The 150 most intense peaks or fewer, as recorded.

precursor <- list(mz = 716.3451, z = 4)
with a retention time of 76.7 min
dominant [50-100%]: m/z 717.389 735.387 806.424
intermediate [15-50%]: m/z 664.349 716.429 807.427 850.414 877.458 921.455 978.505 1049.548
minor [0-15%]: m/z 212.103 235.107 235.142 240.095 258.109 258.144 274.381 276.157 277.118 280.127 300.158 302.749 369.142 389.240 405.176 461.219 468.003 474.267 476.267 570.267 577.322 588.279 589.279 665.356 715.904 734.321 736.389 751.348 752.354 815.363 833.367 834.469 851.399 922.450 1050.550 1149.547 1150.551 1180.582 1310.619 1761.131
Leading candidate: EK(cam)LC(cam)YVALDFEQEMATAAASTSLEK
Posterior probability: 55%
Next best: (cam)-EKLC(cam)YVALDFEQEMATAAASTSLEK (confidence 10%); E(cam)KLC(cam)YVALDFEQEMATAAASTSLEK (confidence 10%)
The peaks do not settle the modification site.
Neutral mass: 2861.351 Da
Labelled peaks under the best match: y2 at 276.157, y3 at 389.240, y4 at 476.267, y5 at 577.322, y6 at 664.349, y7 at 735.387, y8 at 806.424, y9 at 877.458, y10 at 978.505, y11 at 1049.548, y12 at 1180.582, b4 at 588.279, b5 at 751.348, b6 at 850.414, b7 at 921.455, b7++ at 461.219, b9 at 1149.547, y2-H2O at 258.144, b4-H2O at 570.267, b5-NH3 at 734.321, b13-NH3++ at 833.367, int EQ-H2O at 240.095, int EQ at 258.109, int FE at 277.118, int FEQ at 405.176, b4 isotope at 589.279, y6 isotope at 665.356, y7 isotope at 736.389, b5 isotope at 752.354, y8 isotope at 807.427, b7 isotope at 922.450, y11 isotope at 1050.550, b9 isotope at 1150.551

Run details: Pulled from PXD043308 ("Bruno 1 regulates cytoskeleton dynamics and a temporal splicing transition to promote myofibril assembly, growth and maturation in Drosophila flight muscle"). In terms of species, the sample is from Drosophila melanogaster. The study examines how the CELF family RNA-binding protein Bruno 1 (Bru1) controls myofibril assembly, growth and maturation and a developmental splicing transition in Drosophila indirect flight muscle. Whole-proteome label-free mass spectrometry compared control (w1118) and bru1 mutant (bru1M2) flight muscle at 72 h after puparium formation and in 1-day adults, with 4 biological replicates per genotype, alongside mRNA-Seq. Sample details: material: flight muscle. Proteins were proteolysed with trypsin. Spectra were acquired by HCD fragmentation; the instrument was Q Exactive HF.